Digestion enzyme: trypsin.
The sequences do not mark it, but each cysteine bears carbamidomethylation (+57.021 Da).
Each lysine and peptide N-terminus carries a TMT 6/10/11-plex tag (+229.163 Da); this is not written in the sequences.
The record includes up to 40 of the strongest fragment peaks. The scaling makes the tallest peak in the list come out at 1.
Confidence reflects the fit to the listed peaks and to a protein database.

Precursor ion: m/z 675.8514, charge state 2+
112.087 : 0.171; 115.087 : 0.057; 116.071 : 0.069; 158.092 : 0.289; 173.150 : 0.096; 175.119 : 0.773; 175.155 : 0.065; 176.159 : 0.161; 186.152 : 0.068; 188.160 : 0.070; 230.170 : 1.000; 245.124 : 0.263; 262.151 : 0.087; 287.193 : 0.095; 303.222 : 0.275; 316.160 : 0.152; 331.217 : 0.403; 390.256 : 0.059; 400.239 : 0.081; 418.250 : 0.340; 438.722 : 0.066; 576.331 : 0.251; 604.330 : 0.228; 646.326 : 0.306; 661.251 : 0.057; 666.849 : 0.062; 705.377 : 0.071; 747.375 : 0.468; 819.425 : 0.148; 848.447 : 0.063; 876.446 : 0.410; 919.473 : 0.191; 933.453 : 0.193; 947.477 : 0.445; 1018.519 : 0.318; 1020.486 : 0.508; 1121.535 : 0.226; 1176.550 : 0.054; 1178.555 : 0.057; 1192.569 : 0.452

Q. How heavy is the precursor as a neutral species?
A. 1349.688 Da, calculated as (m/z − 1.00728) × 2.

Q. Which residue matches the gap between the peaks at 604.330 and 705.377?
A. That is a gap of 101.047, so it matches threonine (T) (residue mass 101.048).

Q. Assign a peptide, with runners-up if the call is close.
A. TSWTGGGAAASR
Posterior probability: 0.99

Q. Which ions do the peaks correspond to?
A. 175.119: y1, 262.151: y2, 646.326: y8, 747.375: y9, 933.453: y10, 1020.486: y11, 331.217: b1, 418.250: b2, 604.330: b3, 705.377: b4, 819.425: b6, 876.446: b7, 947.477: b8, 1018.519: b9, 158.092: y1-NH3, 245.124: y2-NH3, 316.160: y3-NH3, 400.239: b2-H2O, 303.222: a1, 390.256: a2, 576.331: a3, 848.447: a7, 666.849: prec-H2O²⁺, 112.087: Imm-R-NH3, 230.170: cleaved tag

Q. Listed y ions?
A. y1, y2, y8, y9, y10 and y11.

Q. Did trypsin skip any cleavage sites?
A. No missed cleavages.